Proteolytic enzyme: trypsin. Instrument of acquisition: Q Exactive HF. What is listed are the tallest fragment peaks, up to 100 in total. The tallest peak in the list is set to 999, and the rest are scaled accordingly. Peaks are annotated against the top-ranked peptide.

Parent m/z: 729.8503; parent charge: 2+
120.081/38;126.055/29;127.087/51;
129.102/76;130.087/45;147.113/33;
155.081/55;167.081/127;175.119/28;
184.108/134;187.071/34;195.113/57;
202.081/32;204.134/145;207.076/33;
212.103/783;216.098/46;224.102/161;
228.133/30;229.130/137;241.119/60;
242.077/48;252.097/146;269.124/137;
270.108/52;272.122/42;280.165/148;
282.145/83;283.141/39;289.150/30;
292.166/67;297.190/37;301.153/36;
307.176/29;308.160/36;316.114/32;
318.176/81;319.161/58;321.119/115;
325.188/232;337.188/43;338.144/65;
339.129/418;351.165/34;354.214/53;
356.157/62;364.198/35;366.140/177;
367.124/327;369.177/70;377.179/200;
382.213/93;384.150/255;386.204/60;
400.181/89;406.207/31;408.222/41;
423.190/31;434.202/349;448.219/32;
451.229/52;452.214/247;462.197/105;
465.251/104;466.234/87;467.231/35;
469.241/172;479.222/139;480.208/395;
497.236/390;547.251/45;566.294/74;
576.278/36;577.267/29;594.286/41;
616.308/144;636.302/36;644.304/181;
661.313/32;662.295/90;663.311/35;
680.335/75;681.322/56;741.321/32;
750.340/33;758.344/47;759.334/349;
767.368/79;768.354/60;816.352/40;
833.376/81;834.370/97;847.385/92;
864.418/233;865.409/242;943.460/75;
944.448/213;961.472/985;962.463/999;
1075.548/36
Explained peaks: 147.113 [y1]; 204.134 [y2]; 319.161 [y3]; 466.234 [y4]; 681.322 [y6]; 768.354 [y7]; 962.463 [y9]; 1075.548 [y10]; 270.108 [b3]; 384.150 [b4]; 497.236 [b5]; 594.286 [b6]; 865.409 [b9]; 129.102 [y1-18]; 130.087 [y1-17]; 301.153 [y3-18]; 448.219 [y4-18]; 663.311 [y6-18]; 750.340 [y7-18]; 944.448 [y9-18]; 252.097 [b3-18]; 366.140 [b4-18]; 367.124 [b4-17]; 479.222 [b5-18]; 480.208 [b5-17]; 576.278 [b6-18]; 577.267 [b6-17]; 847.385 [b9-18]; 356.157 [a4]; 469.241 [a5]; 566.294 [a6]; 269.124 [int. GPN]; 272.122 [int. PSS]; 282.145 [int. PPS]; 325.188 [int. PNL]; 369.177 [int. PPSS]; 400.181 [int. PSSQ]; 547.251 [int. PSSQF]; 644.304 [int. PPSSQF]; 120.081 [immonium F]
Candidate: N[+0.9840]GPNLPPSSQFN[+0.9840]GK (moderate) / N[+0.9840]GPNLPPSSQ[+0.9840]FNGK (very low)
Too few site-determining ions to place the modification firmly.
Protein: Tripeptidyl peptidase I (PROFUN_10741, A0A2P6N7X9); Protein's organism: Planoprotostelium fungivorum; Observed mass: 1457.686 Da